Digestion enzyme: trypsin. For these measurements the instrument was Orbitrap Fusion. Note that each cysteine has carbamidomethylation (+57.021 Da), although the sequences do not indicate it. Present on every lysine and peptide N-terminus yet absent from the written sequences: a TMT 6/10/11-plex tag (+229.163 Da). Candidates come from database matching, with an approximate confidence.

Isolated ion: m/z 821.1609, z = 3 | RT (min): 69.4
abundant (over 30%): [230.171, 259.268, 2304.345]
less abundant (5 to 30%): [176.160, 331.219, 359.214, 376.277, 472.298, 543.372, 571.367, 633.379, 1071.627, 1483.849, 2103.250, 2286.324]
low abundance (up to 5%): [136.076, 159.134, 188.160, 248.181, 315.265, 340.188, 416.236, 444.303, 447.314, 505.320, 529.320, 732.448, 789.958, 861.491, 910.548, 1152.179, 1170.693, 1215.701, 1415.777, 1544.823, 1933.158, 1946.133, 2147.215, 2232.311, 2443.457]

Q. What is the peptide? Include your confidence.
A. EGIAKEEAEELKAK
Est. probability: 0.99
Other possibilities: none in contention

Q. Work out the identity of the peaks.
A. {"y1": 376.277, "y2": 447.314, "y11": 1933.158, "b1": 359.214, "b2": 416.236, "b3": 529.320, "b7": 1215.701, "b9": 1415.777, "b10": 1544.823, "a1": 331.219, "tag ion": 230.171}

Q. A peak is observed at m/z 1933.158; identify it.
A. You are looking at y11 at m/z 1933.158, which corresponds to the last 11 residues (AKEEAEELKAK), charge 1+.